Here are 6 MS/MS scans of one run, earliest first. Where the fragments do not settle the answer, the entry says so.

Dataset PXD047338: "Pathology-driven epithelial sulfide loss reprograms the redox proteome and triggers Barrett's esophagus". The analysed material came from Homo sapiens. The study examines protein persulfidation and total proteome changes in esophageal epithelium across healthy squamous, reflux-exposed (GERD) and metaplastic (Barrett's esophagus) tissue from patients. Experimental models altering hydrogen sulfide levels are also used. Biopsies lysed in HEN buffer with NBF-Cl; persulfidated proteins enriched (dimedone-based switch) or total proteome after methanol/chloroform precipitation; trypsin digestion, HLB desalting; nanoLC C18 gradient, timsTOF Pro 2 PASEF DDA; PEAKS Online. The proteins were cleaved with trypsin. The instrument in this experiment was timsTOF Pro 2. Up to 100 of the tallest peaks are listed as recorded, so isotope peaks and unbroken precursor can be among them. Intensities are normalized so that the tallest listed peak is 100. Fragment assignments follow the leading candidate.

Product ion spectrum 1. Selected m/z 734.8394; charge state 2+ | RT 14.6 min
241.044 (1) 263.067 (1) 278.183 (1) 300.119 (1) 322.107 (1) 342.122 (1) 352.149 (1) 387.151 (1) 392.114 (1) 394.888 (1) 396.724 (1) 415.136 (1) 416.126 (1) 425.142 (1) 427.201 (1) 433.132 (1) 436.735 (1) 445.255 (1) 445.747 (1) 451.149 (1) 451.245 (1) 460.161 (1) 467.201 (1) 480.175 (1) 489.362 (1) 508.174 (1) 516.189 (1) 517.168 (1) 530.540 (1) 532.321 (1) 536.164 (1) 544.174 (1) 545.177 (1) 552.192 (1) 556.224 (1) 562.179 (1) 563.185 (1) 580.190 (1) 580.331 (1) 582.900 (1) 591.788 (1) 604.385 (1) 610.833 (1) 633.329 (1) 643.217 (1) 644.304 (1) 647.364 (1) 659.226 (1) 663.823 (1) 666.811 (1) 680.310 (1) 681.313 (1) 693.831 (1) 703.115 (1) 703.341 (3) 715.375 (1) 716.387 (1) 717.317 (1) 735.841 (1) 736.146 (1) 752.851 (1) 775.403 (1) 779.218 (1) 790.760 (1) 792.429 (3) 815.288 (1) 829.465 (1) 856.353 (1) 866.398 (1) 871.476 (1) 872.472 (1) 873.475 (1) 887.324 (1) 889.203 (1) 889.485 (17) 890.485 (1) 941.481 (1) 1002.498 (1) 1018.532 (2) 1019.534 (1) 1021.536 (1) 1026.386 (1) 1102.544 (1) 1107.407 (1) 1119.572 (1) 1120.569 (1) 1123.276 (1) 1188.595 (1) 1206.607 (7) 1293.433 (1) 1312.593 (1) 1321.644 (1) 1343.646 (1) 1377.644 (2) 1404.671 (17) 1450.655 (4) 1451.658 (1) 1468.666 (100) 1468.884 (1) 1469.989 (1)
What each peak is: 532.32 (y4) | 792.43 (y6 +PY) | 396.72 (y6^2) | 889.49 (y7 +P) | 445.26 (y7^2) | 1018.53 (y8 +E) | 1119.57 (y9 +T) | 1206.61 (y10 +S) | 1321.64 (y11 +D) | 263.07 (b2 +M[+15.9949]D) | 451.15 (b4 +ST) | 580.19 (b5 +E) | 775.40 (y6-17) | 871.48 (y7-18) | 872.47 (y7-17) | 436.74 (y7-17^2) | 1102.54 (y9-17) | 1188.60 (y10-18) | 387.15 (b4-64) | 433.13 (b4-18) | 516.19 (b5-64) | 562.18 (b5-18) | 659.23 (b6-18) | 322.11 (a3) | 552.19 (a5) | 1468.67 (parent) | 715.38 (PPYSQK[+14.0157] internal) | 563.19 (b5-18+i) | 873.48 (y7-17+i) | 890.49 (y7+i) | 1019.53 (y8+i) | 1120.57 (y9+i)
Top hit: M[+15.9949]DSTEPPYSQK[+14.0157]R
Conf.: fair, 75%
Not ruled out: M[+15.9949]DSTEPPYSQKR[+14.0157] (speculative, 10%)
Localization is not certain.

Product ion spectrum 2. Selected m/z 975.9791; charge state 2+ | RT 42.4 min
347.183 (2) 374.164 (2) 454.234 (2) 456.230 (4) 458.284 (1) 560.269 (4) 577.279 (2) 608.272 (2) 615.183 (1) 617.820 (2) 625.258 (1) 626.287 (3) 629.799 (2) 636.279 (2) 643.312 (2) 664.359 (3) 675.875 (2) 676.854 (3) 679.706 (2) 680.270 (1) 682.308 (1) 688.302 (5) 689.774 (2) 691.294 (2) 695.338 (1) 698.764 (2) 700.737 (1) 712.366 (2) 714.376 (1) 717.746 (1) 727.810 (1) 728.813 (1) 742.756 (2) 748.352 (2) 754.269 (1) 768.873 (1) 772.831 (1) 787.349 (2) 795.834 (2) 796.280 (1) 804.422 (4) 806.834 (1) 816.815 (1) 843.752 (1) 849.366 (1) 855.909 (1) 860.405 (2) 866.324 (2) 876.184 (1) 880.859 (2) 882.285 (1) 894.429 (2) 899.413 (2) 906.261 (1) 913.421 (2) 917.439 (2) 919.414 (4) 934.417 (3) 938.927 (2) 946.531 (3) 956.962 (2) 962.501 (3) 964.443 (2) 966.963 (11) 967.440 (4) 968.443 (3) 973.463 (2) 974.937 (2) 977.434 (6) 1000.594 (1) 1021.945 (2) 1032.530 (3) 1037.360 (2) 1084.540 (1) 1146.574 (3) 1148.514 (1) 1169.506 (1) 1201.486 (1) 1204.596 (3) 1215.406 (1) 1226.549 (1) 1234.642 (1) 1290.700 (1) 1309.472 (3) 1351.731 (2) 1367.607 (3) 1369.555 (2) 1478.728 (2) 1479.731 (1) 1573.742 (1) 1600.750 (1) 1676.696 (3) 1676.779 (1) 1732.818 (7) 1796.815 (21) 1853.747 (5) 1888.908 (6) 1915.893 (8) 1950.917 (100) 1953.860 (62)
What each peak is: none
Top hit: none found

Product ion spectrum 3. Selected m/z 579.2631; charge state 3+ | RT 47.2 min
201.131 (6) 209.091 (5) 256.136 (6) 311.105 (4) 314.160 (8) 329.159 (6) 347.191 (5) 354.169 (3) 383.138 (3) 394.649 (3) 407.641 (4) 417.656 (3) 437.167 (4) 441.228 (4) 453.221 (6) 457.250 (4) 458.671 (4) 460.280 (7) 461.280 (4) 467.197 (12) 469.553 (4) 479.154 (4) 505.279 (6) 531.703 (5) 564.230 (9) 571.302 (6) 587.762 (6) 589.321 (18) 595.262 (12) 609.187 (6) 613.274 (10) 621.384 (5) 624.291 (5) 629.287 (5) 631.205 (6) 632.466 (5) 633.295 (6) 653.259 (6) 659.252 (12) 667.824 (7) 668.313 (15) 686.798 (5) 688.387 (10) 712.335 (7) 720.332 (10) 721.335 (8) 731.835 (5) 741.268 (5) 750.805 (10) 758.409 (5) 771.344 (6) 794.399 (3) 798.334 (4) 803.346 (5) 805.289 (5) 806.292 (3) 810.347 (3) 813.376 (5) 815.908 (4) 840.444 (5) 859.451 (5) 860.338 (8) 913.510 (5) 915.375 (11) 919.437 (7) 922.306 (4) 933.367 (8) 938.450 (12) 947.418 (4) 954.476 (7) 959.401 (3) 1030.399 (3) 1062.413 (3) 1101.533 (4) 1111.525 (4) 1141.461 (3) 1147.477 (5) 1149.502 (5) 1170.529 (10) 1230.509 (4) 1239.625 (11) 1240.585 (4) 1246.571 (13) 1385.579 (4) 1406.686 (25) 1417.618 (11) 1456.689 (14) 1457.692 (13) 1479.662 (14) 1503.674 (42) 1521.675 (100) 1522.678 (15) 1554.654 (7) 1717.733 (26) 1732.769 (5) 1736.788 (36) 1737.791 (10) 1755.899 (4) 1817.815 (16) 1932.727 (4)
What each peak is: 347.19 (y3 +EAK) | 460.28 (y4 +L) | 613.27 (y5 +E[+23.9581]) | 712.34 (y6 +V) | 840.44 (y7 +K) | 954.48 (y8 +N) | 1101.53 (y9 +M[+15.9949]) | 668.31 (y11^2 +AY) | 469.55 (y12^3 +A) | 1521.68 (y13 +D) | 595.26 (y5-18) | 1246.57 (y10-18) | 624.29 (y10-17^2) | 1503.67 (y13-18) | 686.80 (b12-17^2) | 750.81 (b13-18^2) | 461.28 (y4+i) | 1522.68 (y13+i)
Top hit: DVDAAYM[+15.9949]NKVELEAK and an aluminium ion in place of three protons (+23.958 Da), position not fixed by the fragments
Conf.: good, 90%

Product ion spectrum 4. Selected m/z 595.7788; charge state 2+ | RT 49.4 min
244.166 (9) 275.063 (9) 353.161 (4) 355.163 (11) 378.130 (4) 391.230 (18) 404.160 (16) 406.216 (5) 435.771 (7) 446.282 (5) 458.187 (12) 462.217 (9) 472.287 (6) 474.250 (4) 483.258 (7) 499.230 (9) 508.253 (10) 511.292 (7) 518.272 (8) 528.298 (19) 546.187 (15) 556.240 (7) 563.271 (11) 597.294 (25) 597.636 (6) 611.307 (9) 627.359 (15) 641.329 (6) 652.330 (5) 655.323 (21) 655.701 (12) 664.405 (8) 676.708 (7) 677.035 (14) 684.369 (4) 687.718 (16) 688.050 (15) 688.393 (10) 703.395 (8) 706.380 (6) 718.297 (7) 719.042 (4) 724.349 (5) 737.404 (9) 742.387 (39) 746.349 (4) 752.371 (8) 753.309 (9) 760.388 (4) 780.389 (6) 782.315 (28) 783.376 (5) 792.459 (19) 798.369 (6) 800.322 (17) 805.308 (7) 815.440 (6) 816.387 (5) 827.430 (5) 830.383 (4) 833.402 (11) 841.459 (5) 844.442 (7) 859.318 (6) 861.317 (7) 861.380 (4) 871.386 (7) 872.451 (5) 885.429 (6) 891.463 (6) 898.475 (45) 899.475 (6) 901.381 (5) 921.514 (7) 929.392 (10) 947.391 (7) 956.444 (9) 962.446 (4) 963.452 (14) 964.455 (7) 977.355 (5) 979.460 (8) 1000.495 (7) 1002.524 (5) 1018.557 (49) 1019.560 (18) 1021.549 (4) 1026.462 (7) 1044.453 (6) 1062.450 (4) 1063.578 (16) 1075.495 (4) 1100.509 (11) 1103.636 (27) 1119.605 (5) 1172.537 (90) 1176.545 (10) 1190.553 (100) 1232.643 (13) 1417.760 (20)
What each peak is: 244.17 (y2 +PK) | 391.23 (y3 +F) | 528.30 (y4 +H) | 627.36 (y5 +V) | 742.39 (y6 +D) | 841.46 (y7 +V) | 898.48 (y8 +G) | 800.32 (b7) | 947.39 (b8 +F) | 1044.45 (b9 +P) | 546.19 (b5-18) | 782.32 (b7-18) | 929.39 (b8-18) | 1190.55 (parent) | 499.23 (DVHF internal) | 899.48 (y8+i)
Top hit: EM[+31.9898]GVDVHFPK
Conf.: good, 90%
PTMs: dioxidation on M2
Backbone bonds with an ion: 8 of 9
Order not shown by the fragments: E1-M2

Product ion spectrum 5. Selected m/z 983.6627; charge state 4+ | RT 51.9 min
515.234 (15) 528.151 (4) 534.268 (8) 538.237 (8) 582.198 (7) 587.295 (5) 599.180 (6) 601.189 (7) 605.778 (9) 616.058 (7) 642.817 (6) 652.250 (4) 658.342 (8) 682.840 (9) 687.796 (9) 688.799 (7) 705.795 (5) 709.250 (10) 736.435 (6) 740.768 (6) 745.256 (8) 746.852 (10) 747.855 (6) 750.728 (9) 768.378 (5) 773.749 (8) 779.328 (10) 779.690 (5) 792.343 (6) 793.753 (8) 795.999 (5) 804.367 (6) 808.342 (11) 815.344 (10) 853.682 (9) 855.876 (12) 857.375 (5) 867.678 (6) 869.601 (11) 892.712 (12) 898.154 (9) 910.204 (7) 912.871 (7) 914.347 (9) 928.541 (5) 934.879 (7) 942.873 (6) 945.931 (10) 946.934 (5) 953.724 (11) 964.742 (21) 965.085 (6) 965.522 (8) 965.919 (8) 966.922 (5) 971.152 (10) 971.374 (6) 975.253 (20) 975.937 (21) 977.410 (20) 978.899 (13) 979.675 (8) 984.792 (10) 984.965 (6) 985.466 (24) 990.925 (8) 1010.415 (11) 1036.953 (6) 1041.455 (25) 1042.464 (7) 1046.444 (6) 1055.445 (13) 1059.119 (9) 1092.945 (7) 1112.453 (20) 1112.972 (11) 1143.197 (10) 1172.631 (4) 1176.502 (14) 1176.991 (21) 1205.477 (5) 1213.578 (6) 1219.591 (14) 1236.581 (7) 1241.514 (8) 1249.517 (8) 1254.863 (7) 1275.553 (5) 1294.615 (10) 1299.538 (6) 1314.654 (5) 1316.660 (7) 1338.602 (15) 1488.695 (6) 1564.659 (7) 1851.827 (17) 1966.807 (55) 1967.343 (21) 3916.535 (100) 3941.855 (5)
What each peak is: none
Top hit: unknown

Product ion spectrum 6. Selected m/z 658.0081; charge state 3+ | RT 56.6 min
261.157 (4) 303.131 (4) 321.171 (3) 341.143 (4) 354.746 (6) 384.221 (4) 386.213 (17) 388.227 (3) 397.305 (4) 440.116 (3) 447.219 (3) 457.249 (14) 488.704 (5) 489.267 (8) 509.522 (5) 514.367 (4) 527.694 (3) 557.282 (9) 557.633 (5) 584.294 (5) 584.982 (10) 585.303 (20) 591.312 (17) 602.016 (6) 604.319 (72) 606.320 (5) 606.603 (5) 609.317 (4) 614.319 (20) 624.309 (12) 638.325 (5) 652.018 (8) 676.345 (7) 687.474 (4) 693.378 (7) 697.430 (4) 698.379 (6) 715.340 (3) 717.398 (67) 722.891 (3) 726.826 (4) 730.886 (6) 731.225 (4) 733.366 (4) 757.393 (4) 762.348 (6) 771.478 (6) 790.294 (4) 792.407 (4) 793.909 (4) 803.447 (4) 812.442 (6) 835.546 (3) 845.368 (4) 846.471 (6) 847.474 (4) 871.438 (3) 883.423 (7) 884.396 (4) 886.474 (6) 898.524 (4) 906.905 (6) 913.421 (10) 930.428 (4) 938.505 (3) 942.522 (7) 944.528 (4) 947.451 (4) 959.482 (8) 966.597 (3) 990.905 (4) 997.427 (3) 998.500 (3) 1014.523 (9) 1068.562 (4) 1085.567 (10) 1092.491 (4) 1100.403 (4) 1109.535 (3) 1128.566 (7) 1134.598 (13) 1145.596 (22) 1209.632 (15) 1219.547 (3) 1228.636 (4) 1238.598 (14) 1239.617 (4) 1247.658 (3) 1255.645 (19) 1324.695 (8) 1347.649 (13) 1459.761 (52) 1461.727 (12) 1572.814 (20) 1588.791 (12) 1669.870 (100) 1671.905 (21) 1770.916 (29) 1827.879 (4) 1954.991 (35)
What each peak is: 261.16 (y2 +NK) | 489.27 (y4 +EV) | 733.37 (y6 +M[+15.9949]P) | 947.45 (y8 +DV) | 624.31 (y11^2 +DGK) | 1459.76 (y13 +LV) | 1572.81 (y14 +I) | 1669.87 (y15 +P) | 1770.92 (y16 +T) | 303.13 (b3 +SNT) | 715.34 (y6-18) | 930.43 (y8-17) | 609.32 (b6-17)
Top hit: SNTPILVDGKDVM[+15.9949]PEVNK
Conf.: speculative, 30%